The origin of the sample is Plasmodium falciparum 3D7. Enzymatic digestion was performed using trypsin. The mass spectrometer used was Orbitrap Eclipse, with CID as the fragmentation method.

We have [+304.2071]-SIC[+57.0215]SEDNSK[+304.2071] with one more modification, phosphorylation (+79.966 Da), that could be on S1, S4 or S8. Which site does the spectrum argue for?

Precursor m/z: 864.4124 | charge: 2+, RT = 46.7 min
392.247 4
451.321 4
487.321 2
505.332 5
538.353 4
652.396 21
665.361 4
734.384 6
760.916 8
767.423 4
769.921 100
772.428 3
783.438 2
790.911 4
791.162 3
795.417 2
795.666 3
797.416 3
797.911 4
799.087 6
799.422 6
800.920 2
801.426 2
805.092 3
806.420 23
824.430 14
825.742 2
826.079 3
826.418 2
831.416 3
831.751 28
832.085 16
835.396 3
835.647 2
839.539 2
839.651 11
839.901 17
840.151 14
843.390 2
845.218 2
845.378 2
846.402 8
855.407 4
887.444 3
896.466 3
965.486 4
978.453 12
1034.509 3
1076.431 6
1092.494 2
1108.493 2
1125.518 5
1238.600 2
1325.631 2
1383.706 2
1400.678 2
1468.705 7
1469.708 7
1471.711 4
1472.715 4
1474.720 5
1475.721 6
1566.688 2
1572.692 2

b1 at 392.247, b2 at 505.332 and b3 at 665.361: consistent with S4, not with S1. The fragment evidence, y2 at 538.353, y3 at 652.396 and b6 at 1076.431, agrees with S4 but not with S8. The modification is on S4: [+304.2071]-SIC[+57.0215]S[+79.9663]EDNSK[+304.2071].

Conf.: near certain
Peak labels: 392.247: b1, 451.321: y1, 487.321: b2-H2O, 505.332: b2, 538.353: y2, 652.396: y3, 665.361: b3, 734.384: b4-H3PO4, 767.423: y4, 855.407: parent-H2O 2+, 896.466: y5, 965.486: y6-H3PO4, 978.453: b6-H3PO4, 1076.431: b6, 1092.494: b7-H3PO4, 1125.518: y7-H3PO4, 1238.600: y8-H3PO4